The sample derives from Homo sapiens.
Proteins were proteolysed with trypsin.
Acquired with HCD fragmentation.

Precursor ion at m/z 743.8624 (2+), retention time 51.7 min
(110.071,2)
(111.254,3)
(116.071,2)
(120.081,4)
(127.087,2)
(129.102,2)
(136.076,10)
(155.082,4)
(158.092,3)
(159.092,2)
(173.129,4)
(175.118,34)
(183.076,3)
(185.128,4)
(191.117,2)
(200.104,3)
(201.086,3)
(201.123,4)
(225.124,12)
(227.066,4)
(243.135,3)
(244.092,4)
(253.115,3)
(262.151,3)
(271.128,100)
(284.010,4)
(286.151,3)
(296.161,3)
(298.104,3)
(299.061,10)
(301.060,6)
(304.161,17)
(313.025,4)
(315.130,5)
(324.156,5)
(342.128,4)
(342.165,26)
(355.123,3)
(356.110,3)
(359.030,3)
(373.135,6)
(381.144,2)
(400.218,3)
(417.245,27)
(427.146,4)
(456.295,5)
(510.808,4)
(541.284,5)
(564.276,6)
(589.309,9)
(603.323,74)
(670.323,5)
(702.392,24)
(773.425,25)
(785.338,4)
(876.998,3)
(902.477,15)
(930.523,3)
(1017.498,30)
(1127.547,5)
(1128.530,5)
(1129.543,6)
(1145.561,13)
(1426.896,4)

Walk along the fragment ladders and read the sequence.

A neutral mass of 1485.710 Da follows from the precursor at m/z 743.8624 with charge 2+.

y ions read from the C-terminal end; the starting point is water plus a proton (19.018):
y1 175.118: +156.100 = R
y2 304.161: +129.043 = E
y3 417.245: +113.084 = L/I
y4 603.323: +186.078 = W
y5 702.392: +99.069 = V
y6 773.425: +71.033 = A
y7 902.477: +129.052 = E
y8 1017.498: +115.021 = D
y9 1145.561: +128.063 = Q
Last y ion to whole peptide (MH+): 341.16 = an unresolved gap

Here is the b series, read from the N-terminus and starting from a proton (1.007):
b ion 271.128: +270.121 = an unresolved gap
b ion 342.165: +71.037 = A

Putting the steps together: <270.121>AQDEAVWLER. This is not a full sequence. I and L are not distinguished.

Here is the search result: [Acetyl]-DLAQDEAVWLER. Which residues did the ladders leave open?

Gap 270.121 -> [Acetyl]-DL (270.122)
Total: 1485.710 Da calculated, 1485.710 Da from the precursor.

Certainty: 99%
Peak identities:
y1-NH3 158.092
W immonium 159.092
y1 175.118
int EA-H2O 183.076
int LA 185.128
int AQ 200.104
int EA 201.086
a2 243.135
int QD 244.092
b2-H2O 253.115
b2 271.128
y2-H2O 286.151
y2 304.161
int AQD 315.130
b3-H2O 324.156
b3 342.165
int QDE-H2O 355.123
int QDE 373.135
y3-NH3 400.218
y3 417.245
y9-H2O++ 564.276
y4 603.323
y5 702.392
y6 773.425
y7 902.477
y8 1017.498
y9-H2O 1127.547
y9-NH3 1128.530
y9-NH3 isotope 1129.543
y9 1145.561